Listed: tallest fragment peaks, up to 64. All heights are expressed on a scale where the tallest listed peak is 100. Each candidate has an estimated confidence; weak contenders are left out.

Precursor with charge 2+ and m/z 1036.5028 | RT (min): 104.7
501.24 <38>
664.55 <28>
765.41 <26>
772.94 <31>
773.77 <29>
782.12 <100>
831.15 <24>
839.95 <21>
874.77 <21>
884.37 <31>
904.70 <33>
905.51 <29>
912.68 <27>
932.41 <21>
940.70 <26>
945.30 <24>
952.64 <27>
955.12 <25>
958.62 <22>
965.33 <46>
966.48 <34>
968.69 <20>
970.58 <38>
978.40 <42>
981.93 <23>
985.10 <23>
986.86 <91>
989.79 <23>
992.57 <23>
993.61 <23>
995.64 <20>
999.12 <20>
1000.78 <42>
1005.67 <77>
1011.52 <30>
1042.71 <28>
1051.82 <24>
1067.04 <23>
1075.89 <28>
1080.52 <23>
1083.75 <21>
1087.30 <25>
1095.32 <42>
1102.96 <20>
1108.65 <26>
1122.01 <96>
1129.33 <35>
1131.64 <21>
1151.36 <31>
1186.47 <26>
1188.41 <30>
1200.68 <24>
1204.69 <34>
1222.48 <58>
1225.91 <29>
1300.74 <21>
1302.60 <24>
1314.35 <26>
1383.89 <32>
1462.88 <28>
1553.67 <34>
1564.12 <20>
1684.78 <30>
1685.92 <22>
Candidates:
#1 (+43.01)-GFFDPNTEENLTYLQLK (confidence 70%)
Measured neutral mass: 2070.991 Da
Marked peaks:
y13^2: 782.12
y16^2: 986.86
y4: 501.24
b13-H2O: 1553.67
b14: 1684.78
y5: 664.55
y6: 765.41
y8: 992.57
b9: 1080.52
b14 13C: 1685.92

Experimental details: The sample under study is from Homo sapiens. Experimental condition: strain: 38HK (HPV38 E6/E7-transformed keratinocytes); material: nuclear protein extract; extract: tandem affinity purification (IgG then calmodulin). The sample was digested using trypsin. Note that the data were acquired on LTQ Orbitrap Elite with CID fragmentation. MS2 resolution: low (0.5 m/z tolerance).